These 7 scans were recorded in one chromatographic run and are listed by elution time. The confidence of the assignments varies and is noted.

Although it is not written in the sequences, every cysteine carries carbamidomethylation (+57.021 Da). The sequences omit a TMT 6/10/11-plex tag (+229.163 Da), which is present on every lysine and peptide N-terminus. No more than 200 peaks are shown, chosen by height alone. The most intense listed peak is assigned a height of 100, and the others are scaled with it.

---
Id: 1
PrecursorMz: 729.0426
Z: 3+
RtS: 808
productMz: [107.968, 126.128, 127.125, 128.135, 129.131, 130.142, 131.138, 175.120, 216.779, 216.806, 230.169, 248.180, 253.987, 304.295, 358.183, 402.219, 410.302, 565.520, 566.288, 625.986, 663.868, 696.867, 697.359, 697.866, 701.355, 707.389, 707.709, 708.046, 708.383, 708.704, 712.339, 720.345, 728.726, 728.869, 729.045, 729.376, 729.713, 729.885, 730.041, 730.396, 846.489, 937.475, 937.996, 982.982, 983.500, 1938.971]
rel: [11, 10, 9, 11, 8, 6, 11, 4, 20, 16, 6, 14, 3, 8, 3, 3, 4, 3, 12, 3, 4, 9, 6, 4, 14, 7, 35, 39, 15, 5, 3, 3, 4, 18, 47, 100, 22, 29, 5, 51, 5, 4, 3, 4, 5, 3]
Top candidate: not identified

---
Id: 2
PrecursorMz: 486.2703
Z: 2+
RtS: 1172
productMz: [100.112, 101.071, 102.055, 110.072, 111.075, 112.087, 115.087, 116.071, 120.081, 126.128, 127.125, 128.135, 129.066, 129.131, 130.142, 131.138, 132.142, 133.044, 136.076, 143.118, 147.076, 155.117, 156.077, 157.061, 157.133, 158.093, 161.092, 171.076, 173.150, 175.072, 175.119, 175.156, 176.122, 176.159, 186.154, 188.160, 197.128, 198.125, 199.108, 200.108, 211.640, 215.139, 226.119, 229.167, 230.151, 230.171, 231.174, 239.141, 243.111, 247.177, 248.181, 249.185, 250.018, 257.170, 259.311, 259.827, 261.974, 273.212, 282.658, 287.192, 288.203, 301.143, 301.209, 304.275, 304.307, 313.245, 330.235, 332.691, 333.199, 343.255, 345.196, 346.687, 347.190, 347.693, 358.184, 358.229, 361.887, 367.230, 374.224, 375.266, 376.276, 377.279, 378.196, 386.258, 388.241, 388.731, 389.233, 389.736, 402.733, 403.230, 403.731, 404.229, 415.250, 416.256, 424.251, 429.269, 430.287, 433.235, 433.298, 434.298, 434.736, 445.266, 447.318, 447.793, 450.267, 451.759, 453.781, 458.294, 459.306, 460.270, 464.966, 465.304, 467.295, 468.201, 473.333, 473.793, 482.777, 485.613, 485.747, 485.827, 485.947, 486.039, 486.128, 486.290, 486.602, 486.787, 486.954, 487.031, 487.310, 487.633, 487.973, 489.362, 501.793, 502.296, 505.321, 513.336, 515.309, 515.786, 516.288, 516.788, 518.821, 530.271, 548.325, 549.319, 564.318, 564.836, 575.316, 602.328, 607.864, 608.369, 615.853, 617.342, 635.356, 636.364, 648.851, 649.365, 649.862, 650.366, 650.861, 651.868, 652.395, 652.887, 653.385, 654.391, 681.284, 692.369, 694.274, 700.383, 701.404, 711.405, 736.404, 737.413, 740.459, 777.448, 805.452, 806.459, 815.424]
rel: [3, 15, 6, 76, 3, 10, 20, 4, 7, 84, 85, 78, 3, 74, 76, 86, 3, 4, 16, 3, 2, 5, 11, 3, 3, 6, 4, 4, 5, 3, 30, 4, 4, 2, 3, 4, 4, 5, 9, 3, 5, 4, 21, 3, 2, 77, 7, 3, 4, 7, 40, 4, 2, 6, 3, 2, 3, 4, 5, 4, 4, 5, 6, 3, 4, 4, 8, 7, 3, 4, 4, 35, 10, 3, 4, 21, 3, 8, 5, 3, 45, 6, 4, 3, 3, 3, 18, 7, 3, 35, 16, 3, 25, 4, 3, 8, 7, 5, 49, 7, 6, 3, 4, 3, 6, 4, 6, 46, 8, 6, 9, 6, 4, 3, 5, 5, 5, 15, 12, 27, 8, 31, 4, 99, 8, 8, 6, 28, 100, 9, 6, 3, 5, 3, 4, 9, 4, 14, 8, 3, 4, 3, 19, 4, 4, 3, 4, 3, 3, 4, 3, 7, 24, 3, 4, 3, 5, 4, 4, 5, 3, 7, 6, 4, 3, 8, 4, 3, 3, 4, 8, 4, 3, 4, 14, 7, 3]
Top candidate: no confident match

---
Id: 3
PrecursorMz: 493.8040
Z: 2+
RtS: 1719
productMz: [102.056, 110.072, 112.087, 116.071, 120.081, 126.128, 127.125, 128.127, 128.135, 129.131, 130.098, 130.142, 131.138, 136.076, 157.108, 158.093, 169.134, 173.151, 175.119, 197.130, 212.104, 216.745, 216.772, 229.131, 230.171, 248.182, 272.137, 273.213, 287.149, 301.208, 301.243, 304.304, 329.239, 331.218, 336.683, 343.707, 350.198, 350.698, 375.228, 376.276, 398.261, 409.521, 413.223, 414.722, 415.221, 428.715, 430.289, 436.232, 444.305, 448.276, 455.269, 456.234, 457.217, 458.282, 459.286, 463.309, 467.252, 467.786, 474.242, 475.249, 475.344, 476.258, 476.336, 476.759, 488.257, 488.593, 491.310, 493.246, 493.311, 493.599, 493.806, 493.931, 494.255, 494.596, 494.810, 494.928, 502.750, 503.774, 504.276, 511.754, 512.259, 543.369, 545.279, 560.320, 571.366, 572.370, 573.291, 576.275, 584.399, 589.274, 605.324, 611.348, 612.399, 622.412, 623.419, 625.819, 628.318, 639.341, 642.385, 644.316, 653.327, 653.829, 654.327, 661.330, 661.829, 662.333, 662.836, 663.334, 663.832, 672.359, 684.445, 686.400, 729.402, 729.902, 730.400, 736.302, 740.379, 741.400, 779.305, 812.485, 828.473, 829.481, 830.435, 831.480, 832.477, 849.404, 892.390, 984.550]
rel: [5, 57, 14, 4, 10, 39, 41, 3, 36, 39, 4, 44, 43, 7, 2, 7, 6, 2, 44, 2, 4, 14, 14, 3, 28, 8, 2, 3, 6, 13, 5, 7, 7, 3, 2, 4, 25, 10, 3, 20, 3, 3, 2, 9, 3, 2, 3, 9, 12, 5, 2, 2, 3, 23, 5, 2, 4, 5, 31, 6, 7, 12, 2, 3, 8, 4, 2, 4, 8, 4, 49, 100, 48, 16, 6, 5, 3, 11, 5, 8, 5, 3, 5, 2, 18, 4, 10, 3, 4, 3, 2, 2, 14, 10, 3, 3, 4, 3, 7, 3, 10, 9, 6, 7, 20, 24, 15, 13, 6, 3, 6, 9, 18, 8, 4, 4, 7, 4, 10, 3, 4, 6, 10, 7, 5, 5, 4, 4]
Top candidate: no confident match

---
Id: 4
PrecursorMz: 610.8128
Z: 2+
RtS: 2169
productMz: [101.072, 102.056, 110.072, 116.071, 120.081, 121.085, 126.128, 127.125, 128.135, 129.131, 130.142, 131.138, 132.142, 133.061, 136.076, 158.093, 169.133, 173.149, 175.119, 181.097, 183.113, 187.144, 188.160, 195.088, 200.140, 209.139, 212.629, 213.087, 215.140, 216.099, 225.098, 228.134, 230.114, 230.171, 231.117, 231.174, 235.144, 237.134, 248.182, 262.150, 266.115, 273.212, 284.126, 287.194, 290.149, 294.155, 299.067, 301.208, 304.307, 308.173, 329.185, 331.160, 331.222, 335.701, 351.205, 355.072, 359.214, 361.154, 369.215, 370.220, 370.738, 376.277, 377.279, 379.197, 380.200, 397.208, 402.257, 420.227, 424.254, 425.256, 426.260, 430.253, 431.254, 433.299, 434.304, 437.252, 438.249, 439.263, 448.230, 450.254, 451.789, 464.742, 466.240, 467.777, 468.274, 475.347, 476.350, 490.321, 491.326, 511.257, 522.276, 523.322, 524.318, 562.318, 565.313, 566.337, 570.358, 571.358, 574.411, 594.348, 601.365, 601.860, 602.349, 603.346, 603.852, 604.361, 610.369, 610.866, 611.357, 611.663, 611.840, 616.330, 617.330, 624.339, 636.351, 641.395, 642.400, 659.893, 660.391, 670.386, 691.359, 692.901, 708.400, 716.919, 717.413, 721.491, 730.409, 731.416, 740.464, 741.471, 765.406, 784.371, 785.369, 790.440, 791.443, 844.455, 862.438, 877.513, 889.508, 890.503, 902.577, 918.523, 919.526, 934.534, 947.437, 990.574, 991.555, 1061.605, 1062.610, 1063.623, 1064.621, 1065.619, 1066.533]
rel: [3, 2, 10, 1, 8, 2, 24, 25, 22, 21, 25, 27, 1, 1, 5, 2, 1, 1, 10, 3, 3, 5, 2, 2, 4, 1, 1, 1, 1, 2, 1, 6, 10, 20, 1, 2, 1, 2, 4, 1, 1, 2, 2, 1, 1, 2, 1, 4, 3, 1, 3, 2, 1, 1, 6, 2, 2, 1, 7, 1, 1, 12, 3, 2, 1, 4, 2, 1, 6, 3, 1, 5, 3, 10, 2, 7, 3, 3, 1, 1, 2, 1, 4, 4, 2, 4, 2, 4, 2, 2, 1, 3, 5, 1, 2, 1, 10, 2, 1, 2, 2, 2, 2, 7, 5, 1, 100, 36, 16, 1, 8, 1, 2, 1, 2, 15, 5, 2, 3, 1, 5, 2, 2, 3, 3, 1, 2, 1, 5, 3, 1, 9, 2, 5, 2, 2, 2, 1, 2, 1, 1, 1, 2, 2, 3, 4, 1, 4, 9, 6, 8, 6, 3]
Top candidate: EYFDYVR
Assignment confidence: 25%
Alternative assignments: something else - 75%
Marked peaks: immonium E (102.06) | immonium F (120.08) | immonium F M+1 (121.09) | reporter (126.13) | reporter (127.13) | reporter (128.14) | reporter (129.13) | reporter (130.14) | reporter (131.14) | reporter M+1 (132.14) | immonium Y (136.08) | y1-NH3 (158.09) | y1 (175.12) | tag ion (230.17) | tag ion M+1 (231.17) | a1 (331.22) | b1 (359.21) | y3-NH3 (420.23) | y3 (437.25) | b2 (522.28) | b4 (784.37) | b4 M+1 (785.37) | b5 (947.44)

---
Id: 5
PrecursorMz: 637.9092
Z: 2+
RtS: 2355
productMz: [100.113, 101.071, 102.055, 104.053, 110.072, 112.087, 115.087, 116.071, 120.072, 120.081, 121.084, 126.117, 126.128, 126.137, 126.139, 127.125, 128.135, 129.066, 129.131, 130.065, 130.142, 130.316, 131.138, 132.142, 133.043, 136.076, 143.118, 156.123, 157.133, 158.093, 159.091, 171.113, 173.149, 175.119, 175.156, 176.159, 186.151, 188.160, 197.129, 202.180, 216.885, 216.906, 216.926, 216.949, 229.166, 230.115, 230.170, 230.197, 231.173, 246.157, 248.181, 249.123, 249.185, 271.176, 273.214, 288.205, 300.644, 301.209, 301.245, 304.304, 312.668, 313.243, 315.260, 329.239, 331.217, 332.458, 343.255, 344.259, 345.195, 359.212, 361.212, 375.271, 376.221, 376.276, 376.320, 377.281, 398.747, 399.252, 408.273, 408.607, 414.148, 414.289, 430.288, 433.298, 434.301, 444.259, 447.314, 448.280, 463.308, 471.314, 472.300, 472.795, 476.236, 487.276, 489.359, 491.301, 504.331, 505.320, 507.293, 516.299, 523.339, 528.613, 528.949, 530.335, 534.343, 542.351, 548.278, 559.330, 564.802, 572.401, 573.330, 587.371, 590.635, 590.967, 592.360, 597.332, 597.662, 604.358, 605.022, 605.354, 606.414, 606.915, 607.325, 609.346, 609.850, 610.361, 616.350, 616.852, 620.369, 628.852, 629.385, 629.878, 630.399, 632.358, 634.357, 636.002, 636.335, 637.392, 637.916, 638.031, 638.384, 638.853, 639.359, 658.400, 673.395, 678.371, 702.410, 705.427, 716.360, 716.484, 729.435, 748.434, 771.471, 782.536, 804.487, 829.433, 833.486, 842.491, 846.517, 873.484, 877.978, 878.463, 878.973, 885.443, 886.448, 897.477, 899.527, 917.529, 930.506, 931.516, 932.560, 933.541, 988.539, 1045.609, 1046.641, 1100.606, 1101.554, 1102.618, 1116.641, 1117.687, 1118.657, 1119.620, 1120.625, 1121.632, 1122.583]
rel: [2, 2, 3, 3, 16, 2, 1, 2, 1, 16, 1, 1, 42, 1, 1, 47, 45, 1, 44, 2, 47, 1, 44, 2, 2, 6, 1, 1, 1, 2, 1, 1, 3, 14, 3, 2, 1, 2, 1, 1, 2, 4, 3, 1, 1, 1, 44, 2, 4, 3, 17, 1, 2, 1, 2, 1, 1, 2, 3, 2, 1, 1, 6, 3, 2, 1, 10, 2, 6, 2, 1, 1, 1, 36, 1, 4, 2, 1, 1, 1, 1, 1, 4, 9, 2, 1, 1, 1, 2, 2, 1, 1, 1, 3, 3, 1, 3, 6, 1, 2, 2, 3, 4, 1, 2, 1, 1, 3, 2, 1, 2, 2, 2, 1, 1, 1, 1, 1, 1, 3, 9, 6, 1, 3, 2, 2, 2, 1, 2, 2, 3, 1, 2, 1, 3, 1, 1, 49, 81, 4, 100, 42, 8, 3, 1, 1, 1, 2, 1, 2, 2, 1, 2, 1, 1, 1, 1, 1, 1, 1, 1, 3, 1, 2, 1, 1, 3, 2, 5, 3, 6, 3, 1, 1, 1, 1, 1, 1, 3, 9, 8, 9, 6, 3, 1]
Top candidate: ISEVLQK
Assignment confidence: 40%
Alternative assignments: something else - 60%
Marked peaks: immonium Q (101.07) | immonium E (102.06) | reporter (126.12) | reporter (126.13) | reporter (126.14) | reporter (127.13) | reporter (128.14) | reporter (129.13) | reporter (130.14) | reporter (131.14) | reporter M+1 (132.14) | tag ion (230.17) | tag ion M+1 (231.17) | a1 (315.26) | b1 (343.26) | b1 M+1 (344.26) | y1 (376.28) | y1 M+1 (377.28) | b2 (430.29) | y2 (504.33) | b3 (559.33) | precursor-NH3^2 (629.39) | a4 (630.40) | b4 (658.40) | y4 (716.48) | b5 (771.47) | b6 (899.53) | y6 (932.56)

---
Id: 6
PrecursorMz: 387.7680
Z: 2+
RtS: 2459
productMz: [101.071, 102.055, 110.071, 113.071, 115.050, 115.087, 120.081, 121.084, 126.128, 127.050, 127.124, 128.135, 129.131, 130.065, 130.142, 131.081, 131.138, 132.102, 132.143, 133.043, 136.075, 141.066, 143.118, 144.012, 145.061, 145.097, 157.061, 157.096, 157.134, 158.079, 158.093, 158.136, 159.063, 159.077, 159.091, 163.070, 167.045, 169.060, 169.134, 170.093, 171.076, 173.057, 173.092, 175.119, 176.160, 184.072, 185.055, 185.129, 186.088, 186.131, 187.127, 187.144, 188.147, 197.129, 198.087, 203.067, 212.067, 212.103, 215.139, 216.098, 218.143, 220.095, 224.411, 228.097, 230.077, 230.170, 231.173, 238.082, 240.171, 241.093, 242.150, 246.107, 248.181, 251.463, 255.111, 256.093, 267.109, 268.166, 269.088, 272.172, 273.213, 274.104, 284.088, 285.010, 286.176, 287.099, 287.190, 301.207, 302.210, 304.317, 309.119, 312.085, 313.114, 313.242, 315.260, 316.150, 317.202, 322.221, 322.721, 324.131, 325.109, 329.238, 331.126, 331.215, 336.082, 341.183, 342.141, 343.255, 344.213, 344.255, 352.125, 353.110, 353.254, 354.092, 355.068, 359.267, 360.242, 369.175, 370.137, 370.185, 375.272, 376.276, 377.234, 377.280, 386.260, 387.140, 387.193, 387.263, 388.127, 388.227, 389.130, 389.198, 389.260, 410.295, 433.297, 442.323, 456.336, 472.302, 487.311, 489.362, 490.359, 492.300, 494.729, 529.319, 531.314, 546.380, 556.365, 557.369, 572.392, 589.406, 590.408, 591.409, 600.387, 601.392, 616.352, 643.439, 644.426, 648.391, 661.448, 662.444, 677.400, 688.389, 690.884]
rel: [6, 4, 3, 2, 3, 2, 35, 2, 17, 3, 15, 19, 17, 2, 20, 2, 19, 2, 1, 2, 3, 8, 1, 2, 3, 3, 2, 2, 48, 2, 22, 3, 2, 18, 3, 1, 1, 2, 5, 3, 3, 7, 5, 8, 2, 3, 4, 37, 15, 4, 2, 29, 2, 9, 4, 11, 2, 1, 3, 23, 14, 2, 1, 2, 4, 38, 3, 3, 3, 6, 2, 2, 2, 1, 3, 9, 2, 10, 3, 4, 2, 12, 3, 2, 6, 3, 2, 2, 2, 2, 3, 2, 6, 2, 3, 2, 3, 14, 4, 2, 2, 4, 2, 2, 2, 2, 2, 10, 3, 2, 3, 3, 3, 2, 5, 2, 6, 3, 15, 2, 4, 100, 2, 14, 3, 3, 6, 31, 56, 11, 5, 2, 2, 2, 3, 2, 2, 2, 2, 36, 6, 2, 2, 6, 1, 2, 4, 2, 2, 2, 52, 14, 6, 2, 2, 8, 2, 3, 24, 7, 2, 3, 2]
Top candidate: unassigned

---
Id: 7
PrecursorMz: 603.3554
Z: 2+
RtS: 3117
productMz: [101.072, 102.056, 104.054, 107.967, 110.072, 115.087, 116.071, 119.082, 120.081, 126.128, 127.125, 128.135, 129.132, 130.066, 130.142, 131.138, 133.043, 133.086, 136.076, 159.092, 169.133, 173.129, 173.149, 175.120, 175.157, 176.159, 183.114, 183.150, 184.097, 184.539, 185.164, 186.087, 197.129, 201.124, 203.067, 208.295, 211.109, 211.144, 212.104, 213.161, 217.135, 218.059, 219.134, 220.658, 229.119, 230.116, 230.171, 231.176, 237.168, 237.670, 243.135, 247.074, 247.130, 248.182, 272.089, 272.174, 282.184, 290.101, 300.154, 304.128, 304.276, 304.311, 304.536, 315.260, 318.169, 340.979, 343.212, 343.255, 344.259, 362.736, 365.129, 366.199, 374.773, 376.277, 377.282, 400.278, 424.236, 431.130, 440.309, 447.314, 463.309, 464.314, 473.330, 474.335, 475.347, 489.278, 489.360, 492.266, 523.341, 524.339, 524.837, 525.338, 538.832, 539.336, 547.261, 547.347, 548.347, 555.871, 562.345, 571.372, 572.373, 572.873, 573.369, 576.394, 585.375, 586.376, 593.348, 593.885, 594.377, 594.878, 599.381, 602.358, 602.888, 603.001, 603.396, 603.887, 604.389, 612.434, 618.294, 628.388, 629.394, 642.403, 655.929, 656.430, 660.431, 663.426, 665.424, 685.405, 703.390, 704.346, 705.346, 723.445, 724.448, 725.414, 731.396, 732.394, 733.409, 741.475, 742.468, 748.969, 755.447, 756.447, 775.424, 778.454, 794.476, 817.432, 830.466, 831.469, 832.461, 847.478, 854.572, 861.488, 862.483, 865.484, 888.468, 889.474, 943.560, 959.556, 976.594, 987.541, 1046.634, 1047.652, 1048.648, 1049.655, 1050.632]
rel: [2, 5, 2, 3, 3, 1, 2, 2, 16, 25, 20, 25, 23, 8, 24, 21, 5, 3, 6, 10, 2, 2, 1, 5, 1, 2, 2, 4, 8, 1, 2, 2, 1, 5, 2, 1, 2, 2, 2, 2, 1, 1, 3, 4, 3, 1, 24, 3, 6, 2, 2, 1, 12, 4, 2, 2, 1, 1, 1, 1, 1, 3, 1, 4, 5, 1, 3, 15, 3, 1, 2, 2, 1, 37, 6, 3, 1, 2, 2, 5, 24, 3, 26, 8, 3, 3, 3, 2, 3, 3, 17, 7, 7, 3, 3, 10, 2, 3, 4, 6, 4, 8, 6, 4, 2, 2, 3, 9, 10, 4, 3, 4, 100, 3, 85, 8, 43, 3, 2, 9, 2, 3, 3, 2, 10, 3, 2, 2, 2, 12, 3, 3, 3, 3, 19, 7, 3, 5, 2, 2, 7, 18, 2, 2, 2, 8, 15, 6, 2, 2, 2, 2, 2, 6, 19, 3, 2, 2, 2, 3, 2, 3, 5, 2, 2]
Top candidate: no peptide assigned

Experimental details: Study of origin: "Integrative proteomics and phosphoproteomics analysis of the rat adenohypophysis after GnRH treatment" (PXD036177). Source organism: Rattus norvegicus. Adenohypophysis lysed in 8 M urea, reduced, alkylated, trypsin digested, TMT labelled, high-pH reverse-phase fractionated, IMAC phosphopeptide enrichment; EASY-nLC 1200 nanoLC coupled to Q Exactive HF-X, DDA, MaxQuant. The sample: material: adenohypophysis; multiplexed conditions: negative control and GnRH (gonadorelin) treated. Digested with trypsin. How were the ions fragmented? By HCD.